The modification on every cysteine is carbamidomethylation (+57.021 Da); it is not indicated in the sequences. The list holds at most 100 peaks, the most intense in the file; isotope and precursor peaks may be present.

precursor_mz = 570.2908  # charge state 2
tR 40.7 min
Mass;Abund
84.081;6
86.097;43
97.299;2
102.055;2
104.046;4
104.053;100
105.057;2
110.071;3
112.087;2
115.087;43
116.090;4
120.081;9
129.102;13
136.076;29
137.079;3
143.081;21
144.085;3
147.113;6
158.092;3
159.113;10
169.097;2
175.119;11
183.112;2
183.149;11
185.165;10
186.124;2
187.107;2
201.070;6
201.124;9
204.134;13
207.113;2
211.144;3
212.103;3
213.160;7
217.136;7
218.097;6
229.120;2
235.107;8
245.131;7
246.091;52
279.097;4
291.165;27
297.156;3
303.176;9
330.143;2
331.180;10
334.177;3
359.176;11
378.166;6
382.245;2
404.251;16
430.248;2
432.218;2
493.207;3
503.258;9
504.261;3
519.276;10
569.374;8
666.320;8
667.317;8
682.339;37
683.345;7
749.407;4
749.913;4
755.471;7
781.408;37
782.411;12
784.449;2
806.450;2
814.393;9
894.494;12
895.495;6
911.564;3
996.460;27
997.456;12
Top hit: GGMLVYDLSGK - 0.99
Modifications: none | Formula: C50H82N12O16S | Calculated mass: 1138.5692 Da | Backbone bonds with an ion: 8 of 10 | From protein: Myo-inositol-hexaphosphate 3-phosphohydrolase (CCNA_01353, A0A0H3C7P7)
Fragment assignments: 84.081 imm K-NH3, 86.097 imm L/I, 104.053 imm M, 105.057 imm M iso1, 129.102 y1-H2O, 136.076 imm Y, 137.079 imm Y iso1, 147.113 y1, 183.112 internal LS-H2O, 185.165 internal LV-CO, 186.124 y2-H2O, 187.107 y2-NH3, 201.124 internal LS, 204.134 y2, 213.160 internal LV, 217.136 internal ML-CO, 218.097 a3, 229.120 internal DL, 245.131 internal ML, 246.091 b3, 279.097 internal YD, 291.165 y3, 331.180 a4, 359.176 b4, 378.166 internal VYD, 404.251 y4, 519.276 y5, 682.339 y6, 683.345 y6 iso1, 781.408 y7, 782.411 y7 iso1, 894.494 y8, 895.495 y8 iso1

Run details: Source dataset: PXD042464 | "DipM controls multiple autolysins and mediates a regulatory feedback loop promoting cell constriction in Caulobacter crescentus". The sample was prepared from Caulobacter vibrioides. Recorded for this sample: strain: NA1000 derivative; material: cells; extract: anti-FLAG co-immunoprecipitation after formaldehyde crosslinking. The protein sample was treated with trypsin for digestion. Note that the data were acquired on Q Exactive Plus with HCD fragmentation.